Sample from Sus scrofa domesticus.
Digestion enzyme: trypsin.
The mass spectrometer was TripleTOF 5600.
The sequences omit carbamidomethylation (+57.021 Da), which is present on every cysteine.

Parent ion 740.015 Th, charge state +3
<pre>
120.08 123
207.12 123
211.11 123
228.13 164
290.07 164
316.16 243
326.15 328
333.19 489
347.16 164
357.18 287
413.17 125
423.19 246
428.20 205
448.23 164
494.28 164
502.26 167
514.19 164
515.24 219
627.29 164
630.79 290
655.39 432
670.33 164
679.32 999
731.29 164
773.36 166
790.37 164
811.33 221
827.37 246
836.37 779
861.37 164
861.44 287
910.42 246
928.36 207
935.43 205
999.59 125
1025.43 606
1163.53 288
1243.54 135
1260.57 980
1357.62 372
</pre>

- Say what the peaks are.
  679.32 (y12^2), 1260.57 (y11), 836.37 (y6), 333.19 (y2), 1357.62 (y12), 326.15 (internal PGGN), 630.79 (y11^2), 1163.53 (y10), 357.18 (b3), 316.16 (y2-17), 515.24 (b5), 935.43 (y7), 228.13 (b2), 448.23 (y3), 790.37 (b7), 1243.54 (y11-17), 120.08 (imm(F)), 211.11 (b2-17)

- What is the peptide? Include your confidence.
  LNEASFQAPPGGNVCEVDWK
Reliability: 0.99

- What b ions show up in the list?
  b2, b3, b5 and b7.

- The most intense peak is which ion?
  That's y12^2 at m/z 679.32, in other words the last 12 residues (PPGGNVCEVDWK), charge 2+.